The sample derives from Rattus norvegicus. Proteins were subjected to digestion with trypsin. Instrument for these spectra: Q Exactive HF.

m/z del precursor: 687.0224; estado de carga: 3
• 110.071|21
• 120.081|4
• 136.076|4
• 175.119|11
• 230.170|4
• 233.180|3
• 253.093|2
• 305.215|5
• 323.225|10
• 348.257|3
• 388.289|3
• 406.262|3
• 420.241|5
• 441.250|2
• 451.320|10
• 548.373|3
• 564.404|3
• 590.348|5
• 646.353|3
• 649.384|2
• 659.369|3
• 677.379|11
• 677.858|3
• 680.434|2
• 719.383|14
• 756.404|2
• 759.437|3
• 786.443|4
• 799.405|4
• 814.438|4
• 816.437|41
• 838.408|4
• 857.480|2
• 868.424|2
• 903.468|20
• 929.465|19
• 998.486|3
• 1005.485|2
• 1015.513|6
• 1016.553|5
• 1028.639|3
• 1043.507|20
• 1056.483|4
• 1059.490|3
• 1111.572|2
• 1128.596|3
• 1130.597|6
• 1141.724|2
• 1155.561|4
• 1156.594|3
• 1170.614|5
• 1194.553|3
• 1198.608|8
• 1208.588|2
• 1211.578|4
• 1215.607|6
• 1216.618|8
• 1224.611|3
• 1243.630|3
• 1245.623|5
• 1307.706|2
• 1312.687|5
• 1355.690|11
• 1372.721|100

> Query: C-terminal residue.
It is arginine (R).

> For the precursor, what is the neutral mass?
That works out to 2058.045 Da: (m/z − 1.00728) × 3.

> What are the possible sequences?
[+304.2071]-DLGSHDNLSPPFVNSR, near certain, 99%

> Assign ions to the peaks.
| m/z | ion |
|---|---|
| 110.071 | imm. H |
| 120.081 | imm. F |
| 175.119 | y1 |
| 253.093 | int(HD) |
| 305.215 | intact tag |
| 420.241 | b1 |
| 441.250 | int(PPFV) |
| 590.348 | b3 |
| 649.384 | a4 |
| 659.369 | b4-H2O |
| 677.379 | b4 |
| 719.383 | y6 |
| 786.443 | a5 |
| 799.405 | y7-NH3 |
| 814.438 | b5 |
| 816.437 | y7 |
| 903.468 | y8 |
| 929.465 | b6 |
| 1015.513 | a7 |
| 1016.553 | y9 |
| 1043.507 | b7 |
| 1128.596 | a8 |
| 1130.597 | y10 |
| 1156.594 | b8 |
| 1243.630 | b9 |
| 1245.623 | y11 |

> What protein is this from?
Transcription factor 4 (Tcf4, A6IXY6), residues 84 to 99.

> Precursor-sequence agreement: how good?
Using the theoretical m/z of 687.0224, one obtains an error of -0.1 ppm.